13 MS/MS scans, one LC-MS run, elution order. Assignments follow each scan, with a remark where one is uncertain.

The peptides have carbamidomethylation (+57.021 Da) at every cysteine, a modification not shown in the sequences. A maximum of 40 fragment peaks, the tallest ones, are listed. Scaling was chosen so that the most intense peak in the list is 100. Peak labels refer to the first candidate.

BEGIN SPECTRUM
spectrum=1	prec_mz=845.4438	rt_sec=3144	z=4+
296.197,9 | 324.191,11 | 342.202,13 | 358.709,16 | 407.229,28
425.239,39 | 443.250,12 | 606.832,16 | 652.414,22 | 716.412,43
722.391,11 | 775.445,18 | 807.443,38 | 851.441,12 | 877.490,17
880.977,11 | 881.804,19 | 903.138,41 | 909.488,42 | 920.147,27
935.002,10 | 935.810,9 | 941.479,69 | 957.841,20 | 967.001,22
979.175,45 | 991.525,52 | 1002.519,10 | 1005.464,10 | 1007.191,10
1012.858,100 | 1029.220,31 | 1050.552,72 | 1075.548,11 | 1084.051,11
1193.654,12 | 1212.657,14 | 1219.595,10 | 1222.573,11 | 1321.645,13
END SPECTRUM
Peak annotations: y6 716.412, y6 2+ 358.709, y13 2+ 722.391, y15 2+ +GL 807.443, y16 2+ +F 880.977, y17 2+ +G 909.488, y18 2+ +D 967.001, y19 2+ +A 1002.519, y20 2+ +Y 1084.051, y25 3+ 903.138, y26 3+ +D 941.479, y27 3+ +I 979.175, y28 3+ +T 1012.858, y29 3+ +I 1050.552, b3 +EVI 342.202, b4 +T 443.250, y6-CH4SO 652.414, y15-CH4SO 2+ 775.445, y17-CH4SO 2+ 877.490, y18-CH4SO 2+ 935.002, y20-NH3 2+ 1075.548, b3-H2O 324.191, b4-H2O 425.239, b11-H2O 1193.654, internal-PVV 296.197
Leading candidate: EVITIDGVRVEYADGFGLARPSNTTPVVVM(+15.99)R at M+1
ID confidence: fairly confident, 90%

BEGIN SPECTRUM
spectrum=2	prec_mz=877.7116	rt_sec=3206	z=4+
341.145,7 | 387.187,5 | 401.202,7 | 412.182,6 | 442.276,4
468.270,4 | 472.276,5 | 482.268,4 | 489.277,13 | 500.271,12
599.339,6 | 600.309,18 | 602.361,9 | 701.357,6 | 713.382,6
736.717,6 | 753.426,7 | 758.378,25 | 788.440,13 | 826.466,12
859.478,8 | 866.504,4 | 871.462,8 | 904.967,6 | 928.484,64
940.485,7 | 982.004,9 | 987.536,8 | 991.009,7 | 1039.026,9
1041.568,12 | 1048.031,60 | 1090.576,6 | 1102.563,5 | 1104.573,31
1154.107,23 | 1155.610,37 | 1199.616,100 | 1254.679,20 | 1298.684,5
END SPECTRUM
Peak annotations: y5 489.277, y6 +I 602.361, y7 +W 788.440, y8 +A 859.478, y9 +Q 987.536, y10 +D 1102.563, y11 +P 1199.616, y11 2+ 600.309, y12 +V 1298.684, b4 482.268, b7 +TAV 753.426, b8 +I 866.504, b17 2+ 904.967, b18 2+ +A 940.485, b19 2+ +T 991.009, b20 2+ +N 1048.031, b21 2+ +I 1104.573, b21 3+ 736.717, b22 2+ +V 1154.107, b9-H2O 2+ 468.270, b19-H2O 2+ 982.004, b20-H2O 2+ 1039.026, internal-PDQ 341.145, internal-DTAV 387.187, internal-IDTA 401.202, internal-PDQA 412.182
Leading candidate: RPIDTAVISVTQFHAGDATNIVPDQAWIGGTVR at M+2
ID confidence: fairly confident, 90%

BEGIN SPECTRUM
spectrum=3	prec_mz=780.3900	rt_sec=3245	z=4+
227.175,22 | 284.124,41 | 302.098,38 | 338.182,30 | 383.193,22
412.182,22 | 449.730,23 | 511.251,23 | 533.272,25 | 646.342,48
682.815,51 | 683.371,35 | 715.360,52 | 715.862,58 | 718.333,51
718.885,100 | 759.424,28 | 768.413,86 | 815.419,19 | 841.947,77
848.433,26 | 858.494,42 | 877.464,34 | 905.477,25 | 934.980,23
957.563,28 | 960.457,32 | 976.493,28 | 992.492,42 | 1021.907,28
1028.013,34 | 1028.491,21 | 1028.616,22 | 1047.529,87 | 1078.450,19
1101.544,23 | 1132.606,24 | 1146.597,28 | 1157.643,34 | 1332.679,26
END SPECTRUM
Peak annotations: y13 2+ 718.885, y14 2+ +V 768.413, y15 2+ +F 841.947, y16 2+ +A 877.464, y17 2+ +D 934.980, y18 2+ +D 992.492, y19 2+ +A 1028.013, y20 2+ +F 1101.544, b7 815.419, b12 2+ 682.815, b13 2+ +A 718.333, b8-H2O 2+ 449.730, internal-ADD 302.098
Leading candidate: LEAHHQVTFADDAFVAAAELSDRYITAR at M+1
ID confidence: fairly confident, 90%

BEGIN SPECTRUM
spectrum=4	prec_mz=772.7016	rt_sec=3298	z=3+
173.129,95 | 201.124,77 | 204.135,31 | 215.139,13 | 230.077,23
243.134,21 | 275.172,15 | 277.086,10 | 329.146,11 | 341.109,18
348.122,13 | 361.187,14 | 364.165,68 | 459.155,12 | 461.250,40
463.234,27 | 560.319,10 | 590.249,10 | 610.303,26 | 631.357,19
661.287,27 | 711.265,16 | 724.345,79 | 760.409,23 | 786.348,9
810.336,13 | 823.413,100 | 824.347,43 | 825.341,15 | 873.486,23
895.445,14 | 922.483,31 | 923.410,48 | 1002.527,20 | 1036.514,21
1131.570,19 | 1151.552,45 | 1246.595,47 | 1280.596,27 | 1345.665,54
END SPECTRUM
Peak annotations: y2 +GK 204.135, y3 +C 364.165, y4 +V 463.234, y5 +F 610.303, y6 +N 724.345, y7 +V 823.413, y8 +V 922.483, y10 +N(+0.98)N 1151.552, b5 590.249, b6 +A 661.287, b7 +Y 824.347, internal-LE-CO 215.139, internal-N(+0.98)N 230.077, internal-LE 243.134, internal-EM(+15.99) 277.086, internal-N(+0.98)NV 329.146, internal-AEM(+15.99) 348.122, internal-VNF 361.187
Leading candidate: LAEM(+15.99)EAYVLEN(+0.98)NVVNFVCGK
ID confidence: leaning, 65%
Could also be: LAEM(+15.99)EAYVLENN(+0.98)VVNFVCGK (doubtful, 35%)
The site of the modification is ambiguous.

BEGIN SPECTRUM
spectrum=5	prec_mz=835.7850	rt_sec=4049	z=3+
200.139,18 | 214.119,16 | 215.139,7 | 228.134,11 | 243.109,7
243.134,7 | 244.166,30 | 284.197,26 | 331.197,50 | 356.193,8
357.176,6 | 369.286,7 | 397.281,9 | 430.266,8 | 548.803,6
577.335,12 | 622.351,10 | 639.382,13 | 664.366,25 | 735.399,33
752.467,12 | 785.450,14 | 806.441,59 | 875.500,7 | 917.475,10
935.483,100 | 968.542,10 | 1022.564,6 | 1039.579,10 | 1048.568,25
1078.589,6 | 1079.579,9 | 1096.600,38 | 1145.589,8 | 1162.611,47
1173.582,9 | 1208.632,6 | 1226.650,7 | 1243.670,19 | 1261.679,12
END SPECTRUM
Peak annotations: y2 +PK 244.166, y3 +S 331.197, y4 +V 430.266, y5 +F 577.335, y6 +S 664.366, y7 +A 735.399, y8 +A 806.441, y9 +E 935.483, y10 +I 1048.568, y11 +N 1162.611, y12 +V 1261.679, b3 +VAL 284.197, b4 +I 397.281, b6 +NQ 639.382, b7 +L 752.467, b9 +TD 968.542, b10 +A 1039.579, b11 +G 1096.600, b12 +F 1243.670, y9-H2O 917.475, y11-NH3 1145.589, b6-NH3 622.351, b11-H2O 1078.589, b11-NH3 1079.579, b12-NH3 1226.650, a4 369.286, internal-IN-CO 200.139, internal-VN 214.119, internal-LT 215.139, internal-IN 228.134, internal-NQ 243.109, internal-IE 243.134, internal-INQ 356.193, internal-NIE 357.176
Leading candidate: VALINQLTDAGFVNIEAASFVSPK at M+1
ID confidence: confident, 99%

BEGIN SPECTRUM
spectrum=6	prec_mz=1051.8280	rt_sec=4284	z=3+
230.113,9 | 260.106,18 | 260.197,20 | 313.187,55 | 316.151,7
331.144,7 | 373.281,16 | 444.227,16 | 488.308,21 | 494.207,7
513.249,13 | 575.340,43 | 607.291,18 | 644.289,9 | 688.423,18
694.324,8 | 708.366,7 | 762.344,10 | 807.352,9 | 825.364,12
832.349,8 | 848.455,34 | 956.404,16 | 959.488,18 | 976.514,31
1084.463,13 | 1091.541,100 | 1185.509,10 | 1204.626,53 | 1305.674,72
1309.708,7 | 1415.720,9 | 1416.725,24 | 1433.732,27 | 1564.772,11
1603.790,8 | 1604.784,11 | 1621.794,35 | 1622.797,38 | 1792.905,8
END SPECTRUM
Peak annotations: y2 +IK 260.197, y3 +L 373.281, y4 +D 488.308, y5 +S 575.340, y6 +L 688.423, y7 +C 848.455, y8 +Q 976.514, y9 +D 1091.541, y10 +L 1204.626, y11 +T 1305.674, y12 +Q 1433.732, y13 +M 1564.772, y14 +G 1621.794, b3 +IAQ 313.187, b4 +M 444.227, b5 +Y 607.291, b6 +S 694.324, b7 +M 825.364, b8 +M 956.404, b9 +Q 1084.463, b10 +T 1185.509, y8-NH3 959.488, y12-H2O 1415.720, y12-H2O 2+ 708.366, y14-H2O 1603.790, b7-H2O 807.352, internal-QT 230.113, internal-QM 260.106, internal-LSD 316.151, internal-AQM 331.144, internal-AQMY 494.207, y12-H2O iso1 1416.725, y14-H2O iso1 1604.784, y14 iso1 1622.797
Leading candidate: IAQMYSMMQTSSGLGMQTLDQCLSDLIK at M+3
ID confidence: confident, 99%

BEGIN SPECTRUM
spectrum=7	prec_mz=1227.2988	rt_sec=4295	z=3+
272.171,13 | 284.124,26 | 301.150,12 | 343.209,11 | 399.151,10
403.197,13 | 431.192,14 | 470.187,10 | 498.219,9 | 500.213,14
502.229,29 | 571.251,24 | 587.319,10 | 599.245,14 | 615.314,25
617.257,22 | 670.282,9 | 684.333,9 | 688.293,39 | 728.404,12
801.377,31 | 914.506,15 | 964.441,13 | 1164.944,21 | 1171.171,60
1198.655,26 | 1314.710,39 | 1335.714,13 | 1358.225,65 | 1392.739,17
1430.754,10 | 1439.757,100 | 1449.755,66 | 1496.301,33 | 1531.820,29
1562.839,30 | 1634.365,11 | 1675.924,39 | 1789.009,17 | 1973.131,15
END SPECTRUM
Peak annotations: y2 +PR 272.171, y3 +A 343.209, y7 728.404, y9 +SV 914.506, y12 +GNI 1198.655, y13 +H 1335.714, y14 +G 1392.739, y15 +G 1449.755, y16 +L 1562.839, y17 +L 1675.924, y18 +I 1789.009, y20 +AL 1973.131, y24 2+ 1171.171, y27 2+ +GDD 1314.710, y28 2+ +S 1358.225, y29 2+ +Y 1439.757, y30 2+ +I 1496.301, y31 2+ +A 1531.820, y35 3+ 1164.944, b3 +DAP 284.124, b5 +EG 470.187, b6 +F 617.257, b7 +A 688.293, b8 +I 801.377, b9 +Y 964.441, y29-H2O 2+ 1430.754, b6-H2O 599.245, b7-H2O 670.282, internal-PEGF 431.192, internal-PEGFA 502.229, internal-PEGFAI 615.314
Leading candidate: DAPEGFAIYSGDDPTAVALILLGGHGNISVTANVAPR at M+1
ID confidence: confident, 99%

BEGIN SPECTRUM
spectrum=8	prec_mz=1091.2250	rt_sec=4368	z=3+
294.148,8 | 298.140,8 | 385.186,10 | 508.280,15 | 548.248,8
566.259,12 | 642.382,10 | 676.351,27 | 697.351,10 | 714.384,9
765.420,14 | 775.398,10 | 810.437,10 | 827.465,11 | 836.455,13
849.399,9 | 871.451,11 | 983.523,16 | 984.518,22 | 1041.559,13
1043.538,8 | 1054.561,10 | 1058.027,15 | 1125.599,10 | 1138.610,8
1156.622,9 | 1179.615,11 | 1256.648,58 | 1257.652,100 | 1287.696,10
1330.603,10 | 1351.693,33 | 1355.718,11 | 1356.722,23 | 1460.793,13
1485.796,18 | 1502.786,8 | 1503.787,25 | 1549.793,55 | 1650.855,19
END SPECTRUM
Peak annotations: y2 +M(+15.99)K 294.148, y4 +TL 508.280, y7 +SAV 765.420, y8 +A 836.455, y9 +F 983.523, y10 +A 1054.561, y11 +A 1125.599, y13 +PE 1351.693, y13 2+ 676.351, y15 +PT 1549.793, y15 2+ 775.398, y20 2+ 1058.027, b7 714.384, b8 +L 827.465, b10 +TD 1043.538, b11 +L 1156.622, y13-CH4SO 1287.696, y15-CH4SO 1485.796, b7-NH3 697.351, b8-NH3 810.437, b11-H2O 1138.610, internal-PEA 298.140, internal-PFGTY 566.259, y9 iso1 984.518
Leading candidate: GNQTSLLLTDLPFGTYPTPEAAFASAVTLM(+15.99)K at M+1
ID confidence: fairly confident, 90%

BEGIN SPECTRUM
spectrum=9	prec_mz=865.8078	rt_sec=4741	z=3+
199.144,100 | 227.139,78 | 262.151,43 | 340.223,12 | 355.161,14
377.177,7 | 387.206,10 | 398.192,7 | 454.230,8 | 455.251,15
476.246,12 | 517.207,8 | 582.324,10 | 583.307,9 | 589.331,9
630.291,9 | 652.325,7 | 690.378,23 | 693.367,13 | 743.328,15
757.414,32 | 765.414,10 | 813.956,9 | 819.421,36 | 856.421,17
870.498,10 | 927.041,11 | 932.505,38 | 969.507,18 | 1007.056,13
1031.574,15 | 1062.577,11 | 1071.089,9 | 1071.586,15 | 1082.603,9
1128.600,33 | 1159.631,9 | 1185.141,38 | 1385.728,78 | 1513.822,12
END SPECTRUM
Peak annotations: y2 +SR 262.151, y3 +D 377.177, y4 +V 476.246, y5 +I 589.331, y6 +T 690.378, y7 +E 819.421, y8 +I 932.505, y9 +V 1031.574, y10 +Q 1159.631, y12 +PE 1385.728, y12 2+ 693.367, y13 +K 1513.822, y13 2+ 757.414, y14 2+ +L 813.956, y15 2+ +L 870.498, y16 2+ +L 927.041, y17 2+ +C 1007.056, y18 2+ +Q 1071.089, y19 2+ +D 1128.600, y20 2+ +L 1185.141, b2 +(+26.02)-SL 227.139, b3 +L 340.223, b4 +D 455.251, b5 +Q 583.307, b7 +CL 856.421, b8 +L 969.507, y18-NH3 2+ 1062.577, a2 199.144, internal-PEQ 355.161, internal-CLL 387.206, internal-PEQV 454.230, internal-LDQC 517.207, y18 2+ iso1 1071.586
Leading candidate: (+26.02)-SLLDQCLLLKPEQVIETIVDSR
ID confidence: fairly confident, 85%

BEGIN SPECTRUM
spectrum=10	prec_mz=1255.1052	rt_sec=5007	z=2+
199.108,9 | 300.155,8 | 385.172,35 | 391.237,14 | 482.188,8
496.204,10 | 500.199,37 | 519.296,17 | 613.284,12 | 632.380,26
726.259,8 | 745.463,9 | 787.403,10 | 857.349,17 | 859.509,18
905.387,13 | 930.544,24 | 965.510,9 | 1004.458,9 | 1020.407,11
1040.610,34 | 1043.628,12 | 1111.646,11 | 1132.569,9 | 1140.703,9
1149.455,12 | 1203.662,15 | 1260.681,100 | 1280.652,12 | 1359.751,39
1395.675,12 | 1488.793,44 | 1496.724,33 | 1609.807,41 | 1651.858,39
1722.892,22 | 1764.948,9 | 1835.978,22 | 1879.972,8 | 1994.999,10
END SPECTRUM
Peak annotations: y3 +MLK 391.237, y4 +Q 519.296, y5 +L 632.380, y6 +I 745.463, y7 +N 859.509, y8 +A 930.544, y9 +I 1043.628, y10 +C 1203.662, y11 +G 1260.681, y12 +V 1359.751, y13 +E 1488.793, y14 +Y 1651.858, y15 +L 1764.948, y16 +D 1879.972, y17 +D 1994.999, y20 2+ +PTA 1132.569, b8 857.349, b9 +Y 1020.407, b10 +E 1149.455, b5-H2O 496.204, b7-H2O 726.259, internal-PT 199.108, internal-PTAD 385.172, internal-PTADD 500.199, internal-PTADDL 613.284
Leading candidate: DEPTADDLYEVGCIANILQMLK at M+1
ID confidence: confident, 99%

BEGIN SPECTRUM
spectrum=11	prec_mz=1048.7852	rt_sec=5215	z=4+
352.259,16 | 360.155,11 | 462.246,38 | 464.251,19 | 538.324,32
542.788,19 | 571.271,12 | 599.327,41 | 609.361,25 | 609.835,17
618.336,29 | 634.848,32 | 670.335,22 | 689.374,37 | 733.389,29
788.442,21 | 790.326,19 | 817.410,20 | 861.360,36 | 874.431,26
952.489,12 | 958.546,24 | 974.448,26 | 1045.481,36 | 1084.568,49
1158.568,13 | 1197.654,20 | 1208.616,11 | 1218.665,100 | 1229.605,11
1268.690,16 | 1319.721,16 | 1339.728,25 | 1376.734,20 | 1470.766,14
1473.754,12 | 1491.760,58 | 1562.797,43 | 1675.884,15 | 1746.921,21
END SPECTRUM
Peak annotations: y3 +WTR 462.246, y5 +GV 618.336, y6 +A 689.374, y7 +V 788.442, y9 +GL 958.546, y11 +PY 1218.665, y11 2+ 609.835, y12 +T 1319.721, y13 +G 1376.734, y14 +N(+0.98) 1491.760, y15 +A 1562.797, y16 +L 1675.884, y17 +A 1746.921, b5 571.271, b6 +V 670.335, b7 +F 817.410, b8 +G 874.431, b10 +PL 1084.568, b11 +L 1197.654, b12 +A 1268.690, b13 +A 1339.728, b14 +M 1470.766, y14-H2O 1473.754, internal-PFD 360.155
Leading candidate: LAQEEVFGPLLAAMPFDTEAEAIALAN(+0.98)GTPYGLVAGVWTR at M+2
ID confidence: fairly confident, 90%

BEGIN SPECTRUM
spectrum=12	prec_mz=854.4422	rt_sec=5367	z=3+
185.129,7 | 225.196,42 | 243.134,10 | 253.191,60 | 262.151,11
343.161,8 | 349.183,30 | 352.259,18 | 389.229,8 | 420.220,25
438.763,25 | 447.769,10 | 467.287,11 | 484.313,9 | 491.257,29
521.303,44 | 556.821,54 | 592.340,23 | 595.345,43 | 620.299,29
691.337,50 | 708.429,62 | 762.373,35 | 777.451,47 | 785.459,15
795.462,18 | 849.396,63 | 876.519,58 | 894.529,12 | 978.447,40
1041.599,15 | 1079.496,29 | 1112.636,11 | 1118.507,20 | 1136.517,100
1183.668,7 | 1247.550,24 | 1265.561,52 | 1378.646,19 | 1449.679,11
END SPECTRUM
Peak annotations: y2 +SR 262.151, y3 +S 349.183, y4 +A 420.220, y5 +A 491.257, y6 +E 620.299, y7 +A 691.337, y8 +A 762.373, y10 +ES 978.447, y11 +T 1079.496, y12 +G 1136.517, y13 +E 1265.561, y14 +L 1378.646, y15 +A 1449.679, b2 +(+26.02)-IL 253.191, b3 +V 352.259, b4 +D 467.287, b5 +Q 595.345, b6 +L 708.429, b7 +S 795.462, b8 +V 894.529, b9 +F 1041.599, b10 +A 1112.636, b11 +A 1183.668, y12-H2O 1118.507, y13-H2O 1247.550, b7-H2O 777.451, b8-H2O 876.519, a2 225.196, internal-AL 185.129, internal-LE 243.134, internal-VDQ 343.161
Leading candidate: (+26.02)-ILVDQLSVFAALEGTESAAEAASSR
ID confidence: leaning, 75%

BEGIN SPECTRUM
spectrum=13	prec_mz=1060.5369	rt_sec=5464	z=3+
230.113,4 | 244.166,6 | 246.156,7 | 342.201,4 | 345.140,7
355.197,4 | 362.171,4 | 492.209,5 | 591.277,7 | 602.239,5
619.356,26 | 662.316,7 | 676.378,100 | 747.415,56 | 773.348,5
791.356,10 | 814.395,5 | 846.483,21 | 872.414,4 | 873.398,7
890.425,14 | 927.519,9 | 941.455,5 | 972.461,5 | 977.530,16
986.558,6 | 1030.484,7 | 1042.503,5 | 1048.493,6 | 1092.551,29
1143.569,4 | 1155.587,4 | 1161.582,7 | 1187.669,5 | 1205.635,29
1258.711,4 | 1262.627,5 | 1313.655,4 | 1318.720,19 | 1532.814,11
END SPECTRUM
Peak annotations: y2 +AR 246.156, y5 +PYL 619.356, y6 +G 676.378, y7 +A 747.415, y8 +V 846.483, y9 +M 977.530, y10 +D 1092.551, y11 +L 1205.635, y12 +I 1318.720, y14 +DV 1532.814, b2 +TQ 230.113, b3 +D 345.140, b4 +F 492.209, b5 +V 591.277, b6 +A 662.316, b7 +E 791.356, b8 +V 890.425, b10 +SA 1048.493, b11 +L 1161.582, b12 +T 1262.627, b7-H2O 773.348, b8-H2O 872.414, b8-NH3 873.398, b10-H2O 1030.484, b11-H2O 1143.569, internal-ILD 342.201, internal-DFV 362.171
Leading candidate: TQDFVAEVSALTGGN(+0.98)GVDVILDMVAGPYLAR
ID confidence: fairly confident, 90%

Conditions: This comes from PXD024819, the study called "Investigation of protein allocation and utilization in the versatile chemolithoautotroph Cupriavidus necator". Sample: Cupriavidus necator H16. Experimental condition: strain: H16 (DSM 428); genome: GCA_000009285.2; material: whole cells; setting: chemostat steady state; medium: minimal medium, ammonium limitation (fructose carbon source); dilution rate: 0.20 per hour. The sample was digested using trypsin. Measured on Q Exactive HF (HCD).